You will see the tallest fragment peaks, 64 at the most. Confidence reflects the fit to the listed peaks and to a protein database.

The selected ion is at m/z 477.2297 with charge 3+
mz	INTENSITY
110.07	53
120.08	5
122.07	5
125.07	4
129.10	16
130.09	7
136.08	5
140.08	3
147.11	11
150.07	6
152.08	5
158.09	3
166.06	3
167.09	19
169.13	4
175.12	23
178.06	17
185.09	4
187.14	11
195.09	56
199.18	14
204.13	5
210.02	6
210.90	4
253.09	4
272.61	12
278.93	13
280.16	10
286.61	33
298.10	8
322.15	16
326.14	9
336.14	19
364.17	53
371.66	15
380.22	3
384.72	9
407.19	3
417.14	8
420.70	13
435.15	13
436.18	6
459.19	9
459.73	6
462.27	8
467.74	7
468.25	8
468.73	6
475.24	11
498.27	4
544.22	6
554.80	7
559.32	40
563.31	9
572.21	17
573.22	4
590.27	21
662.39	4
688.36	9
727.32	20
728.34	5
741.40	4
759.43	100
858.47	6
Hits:
1) HC[Carbamidomethyl]HHVAEPSLSR (near certain)
Chemical formula: C59H92N22O18S
Monoisotopic mass: 1428.6681 Da
Protein's organism: Mus musculus
Order not fixed by the main ion series: H1-C2, S9-S11
Assignments:
y1: 175.12
y4: 462.27
y5: 559.32
y5 2+: 280.16
y6: 688.36
y8: 858.47
y9 2+: 498.27
b2: 298.10
b3: 435.15
b4: 572.21
b4 2+: 286.61
b5 2+: 336.14
b6 2+: 371.66
b7 2+: 436.18
y1-NH3: 158.09
a4: 544.22
immonium H: 110.07

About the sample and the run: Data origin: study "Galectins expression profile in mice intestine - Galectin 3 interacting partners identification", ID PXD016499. The sample was prepared from Mus musculus. Protease used: trypsin. Fragmented by HCD.